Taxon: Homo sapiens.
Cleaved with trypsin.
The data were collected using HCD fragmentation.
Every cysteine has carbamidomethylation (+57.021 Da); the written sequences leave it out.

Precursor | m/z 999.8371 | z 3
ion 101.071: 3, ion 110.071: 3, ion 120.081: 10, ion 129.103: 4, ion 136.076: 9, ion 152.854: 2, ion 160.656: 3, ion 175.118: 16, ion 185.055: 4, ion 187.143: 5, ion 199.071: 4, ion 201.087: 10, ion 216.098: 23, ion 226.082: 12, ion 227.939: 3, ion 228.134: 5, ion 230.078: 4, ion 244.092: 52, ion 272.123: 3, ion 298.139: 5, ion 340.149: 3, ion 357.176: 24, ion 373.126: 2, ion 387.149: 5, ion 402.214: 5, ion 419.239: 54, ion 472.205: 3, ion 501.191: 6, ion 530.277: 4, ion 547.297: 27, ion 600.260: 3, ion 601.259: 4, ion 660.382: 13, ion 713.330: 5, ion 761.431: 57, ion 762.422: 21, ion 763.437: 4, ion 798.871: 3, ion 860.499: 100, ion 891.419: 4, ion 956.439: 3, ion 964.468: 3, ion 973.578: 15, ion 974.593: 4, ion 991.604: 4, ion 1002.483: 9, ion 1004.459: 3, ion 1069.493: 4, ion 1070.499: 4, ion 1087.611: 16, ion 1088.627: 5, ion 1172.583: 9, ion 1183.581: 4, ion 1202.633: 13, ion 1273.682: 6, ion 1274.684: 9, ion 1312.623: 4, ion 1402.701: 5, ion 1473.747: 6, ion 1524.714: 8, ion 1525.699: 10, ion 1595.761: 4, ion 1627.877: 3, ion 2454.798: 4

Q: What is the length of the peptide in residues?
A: Length: 26 residues.

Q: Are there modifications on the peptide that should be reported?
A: No modifications to list.

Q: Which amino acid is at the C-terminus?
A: That is arginine (R).

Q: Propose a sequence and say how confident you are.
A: NELNEDEILHFAVAEADNIVTLQPFR
Estimated confidence: very high, 99%

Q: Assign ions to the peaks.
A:
101.071 → imm. Q
110.071 → imm. H
120.081 → imm. F
175.118 → y(1)
201.087 → internal AE
216.098 → a(2)
226.082 → b(2)-H2O
228.134 → internal LN
230.078 → internal DN
244.092 → b(2)
272.123 → internal AEA
340.149 → b(3)-NH3
357.176 → b(3)
387.149 → internal AEAD
402.214 → y(3)-NH3
419.239 → y(3)
472.205 → internal LNED
530.277 → y(4)-NH3
547.297 → y(4)
600.260 → b(5)
660.382 → y(5)
713.330 → b(12)++
761.431 → y(6)
860.499 → y(7)
973.578 → y(8)
1004.459 → b(18)-NH3++
1069.493 → b(19)++
1070.499 → b(9)
1087.611 → y(9)
1202.633 → y(10)
1273.682 → y(11)
1473.747 → y(13)
1524.714 → b(13)
1595.761 → b(14)